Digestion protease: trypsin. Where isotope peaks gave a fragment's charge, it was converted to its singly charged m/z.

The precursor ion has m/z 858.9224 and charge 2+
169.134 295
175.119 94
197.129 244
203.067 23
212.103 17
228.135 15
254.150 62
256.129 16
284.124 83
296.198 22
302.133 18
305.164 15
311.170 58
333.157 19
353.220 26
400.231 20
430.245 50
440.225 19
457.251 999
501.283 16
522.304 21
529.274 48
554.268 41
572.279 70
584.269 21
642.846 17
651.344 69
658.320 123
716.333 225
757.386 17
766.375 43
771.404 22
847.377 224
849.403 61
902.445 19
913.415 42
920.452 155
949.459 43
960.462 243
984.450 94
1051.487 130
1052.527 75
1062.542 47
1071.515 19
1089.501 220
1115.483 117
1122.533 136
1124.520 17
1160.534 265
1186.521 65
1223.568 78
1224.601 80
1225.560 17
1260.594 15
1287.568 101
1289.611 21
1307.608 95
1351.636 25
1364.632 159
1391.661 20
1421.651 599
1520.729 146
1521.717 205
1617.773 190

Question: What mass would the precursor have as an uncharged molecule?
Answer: Taking the proton mass 1.00728 off the m/z and then multiplying by 2 gives 1715.830 Da.

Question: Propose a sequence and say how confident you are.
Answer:
  VPVGGFAELMGSN(deam)GPQR (99%)

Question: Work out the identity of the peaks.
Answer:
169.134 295 a2
175.119 94 y1
197.129 244 b2
203.067 23 internal SN(deam)
212.103 17 ?
228.135 15 ?
254.150 62 internal PVG
256.129 16 ?
284.124 83 ?
296.198 22 b3
302.133 18 ?
305.164 15 ?
311.170 58 internal PVGG
333.157 19 internal GGFA
353.220 26 b4
400.231 20 y3
430.245 50 ?
440.225 19 y4-NH3
457.251 999 y4
501.283 16 ?
522.304 21 ?
529.274 48 ?
554.268 41 ?
572.279 70 y5
584.269 21 ?
642.846 17 ?
651.344 69 ?
658.320 123 ?
716.333 225 y7
757.386 17 b8
766.375 43 ?
771.404 22 ?
847.377 224 y8
849.403 61 ?
902.445 19 ?
913.415 42 ?
920.452 155 ?
949.459 43 ?
960.462 243 y9
984.450 94 ?
1051.487 130 ?
1052.527 75 ?
1062.542 47 ?
1071.515 19 ?
1089.501 220 y10
1115.483 117 ?
1122.533 136 ?
1124.520 17 ?
1160.534 265 y11
1186.521 65 ?
1223.568 78 ?
1224.601 80 ?
1225.560 17 ?
1260.594 15 b13
1287.568 101 ?
1289.611 21 ?
1307.608 95 y12
1351.636 25 ?
1364.632 159 y13
1391.661 20 ?
1421.651 599 y14
1520.729 146 y15
1521.717 205 ?
1617.773 190 y16

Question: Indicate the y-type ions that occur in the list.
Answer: y1, y3, y4, y5, y7, y8, y9, y10, y11, y12, y13, y14, y15 and y16.

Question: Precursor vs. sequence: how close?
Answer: With a calculated m/z of 858.9223, the error comes to +0.1 ppm.